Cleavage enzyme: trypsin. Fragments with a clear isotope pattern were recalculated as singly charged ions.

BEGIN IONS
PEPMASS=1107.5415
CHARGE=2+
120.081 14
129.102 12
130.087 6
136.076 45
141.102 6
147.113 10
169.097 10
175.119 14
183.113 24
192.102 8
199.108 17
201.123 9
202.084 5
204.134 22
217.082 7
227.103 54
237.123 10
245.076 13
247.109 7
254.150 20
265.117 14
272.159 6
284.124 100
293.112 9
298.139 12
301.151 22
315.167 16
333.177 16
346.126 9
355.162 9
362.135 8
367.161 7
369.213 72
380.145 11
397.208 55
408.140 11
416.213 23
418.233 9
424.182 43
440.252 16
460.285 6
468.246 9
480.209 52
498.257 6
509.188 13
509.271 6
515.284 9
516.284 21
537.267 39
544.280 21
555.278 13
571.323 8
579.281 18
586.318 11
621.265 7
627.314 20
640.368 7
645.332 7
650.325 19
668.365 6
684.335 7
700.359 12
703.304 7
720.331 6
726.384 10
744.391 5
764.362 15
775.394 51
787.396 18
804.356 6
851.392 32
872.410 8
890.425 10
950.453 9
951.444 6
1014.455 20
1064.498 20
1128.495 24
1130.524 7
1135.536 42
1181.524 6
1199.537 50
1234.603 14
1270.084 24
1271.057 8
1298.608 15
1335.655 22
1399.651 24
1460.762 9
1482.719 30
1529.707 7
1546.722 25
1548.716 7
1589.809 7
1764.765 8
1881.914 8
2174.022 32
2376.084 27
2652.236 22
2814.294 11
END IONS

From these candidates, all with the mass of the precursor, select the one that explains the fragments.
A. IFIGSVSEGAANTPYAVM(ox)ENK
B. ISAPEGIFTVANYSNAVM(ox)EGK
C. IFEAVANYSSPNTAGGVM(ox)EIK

B

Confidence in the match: confident, 99%
Interpreted peaks:
- 120.081: imm F
- 129.102: y1-H2O+
- 130.087: y1-NH3+
- 136.076: imm Y
- 147.113: y1+
- 183.113: b2-H2O+
- 201.123: b2+
- 204.134: y2+
- 254.150: b3-H2O+
- 272.159: b3+
- 284.124: int PEG
- 298.139: int APE
- 315.167: y3-H2O+
- 333.177: y3+
- 355.162: int APEG
- 369.213: b4+
- 397.208: int PEGI
- 416.213: y4-CH4SO+
- 480.209: y4+
- 498.257: b5+
- 515.284: y5-CH4SO+
- 537.267: b6-H2O+
- 544.280: int PEGIF
- 555.278: b6+
- 579.281: y5+
- 586.318: y6-CH4SO+
- 640.368: a7+
- 650.325: y6+
- 668.365: b7+
- 700.359: y7-CH4SO+
- 764.362: y7+
- 787.396: y8-CH4SO+
- 851.392: y8+
- 950.453: y9-CH4SO+
- 1014.455: y9+
- 1064.498: y10-CH4SO+
- 1128.495: y10+
- 1135.536: y11-CH4SO+
- 1181.524: y11-H2O+
- 1199.537: y11+
- 1234.603: y12-CH4SO+
- 1298.608: y12+
- 1335.655: y13-CH4SO+
- 1399.651: y13+
- 1482.719: y14-CH4SO+
- 1529.707: y14-NH3+
- 1546.722: y14+
- 1881.914: b18+